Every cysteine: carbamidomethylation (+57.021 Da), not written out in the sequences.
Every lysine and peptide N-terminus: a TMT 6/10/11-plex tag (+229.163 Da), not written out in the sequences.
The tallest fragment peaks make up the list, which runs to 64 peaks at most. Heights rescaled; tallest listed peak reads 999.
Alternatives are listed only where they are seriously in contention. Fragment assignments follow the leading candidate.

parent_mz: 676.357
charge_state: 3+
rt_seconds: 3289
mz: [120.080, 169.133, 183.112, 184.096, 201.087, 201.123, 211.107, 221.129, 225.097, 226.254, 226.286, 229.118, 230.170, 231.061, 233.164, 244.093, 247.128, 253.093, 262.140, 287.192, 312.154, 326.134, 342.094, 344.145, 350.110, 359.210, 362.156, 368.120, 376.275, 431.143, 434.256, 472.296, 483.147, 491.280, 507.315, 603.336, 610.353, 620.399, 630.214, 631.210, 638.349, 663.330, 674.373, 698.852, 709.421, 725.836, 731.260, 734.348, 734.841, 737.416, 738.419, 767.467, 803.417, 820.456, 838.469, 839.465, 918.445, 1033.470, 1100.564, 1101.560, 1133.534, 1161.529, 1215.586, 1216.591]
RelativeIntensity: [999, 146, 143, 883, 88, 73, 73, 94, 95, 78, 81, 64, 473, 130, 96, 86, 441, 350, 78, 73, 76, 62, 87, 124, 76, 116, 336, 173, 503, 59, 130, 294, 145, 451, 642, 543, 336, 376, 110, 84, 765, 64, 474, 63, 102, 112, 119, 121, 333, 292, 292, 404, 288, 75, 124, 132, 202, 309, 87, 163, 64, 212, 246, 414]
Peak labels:
120.080 F immonium
230.170 tag ion
359.210 b1
376.275 y1
431.143 int(AEDD)
472.296 b2
507.315 y2
603.336 b3
620.399 y3
674.373 b4
767.467 y4
803.417 b5
918.445 b6
1033.470 b7
1133.534 a8
1161.529 b8
Putative peptide: EIMAEDDQVFLMK
Certainty: confident, 99%
PTMs: only the fixed ones
Theoretical neutral mass: 2026.0521 Da
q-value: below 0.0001
Precursor neutral mass: 2026.049 Da
Order taken from the database: none

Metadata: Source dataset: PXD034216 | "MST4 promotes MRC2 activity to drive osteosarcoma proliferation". Source species: Homo sapiens. Conditions of this sample: strain: SaOS-2; material: osteosarcoma cells; tmt mix: MST4 overexpression and empty vector control, three replicates each. The digesting enzyme was trypsin. The instrument in this experiment was Orbitrap Fusion; ions were fragmented by HCD.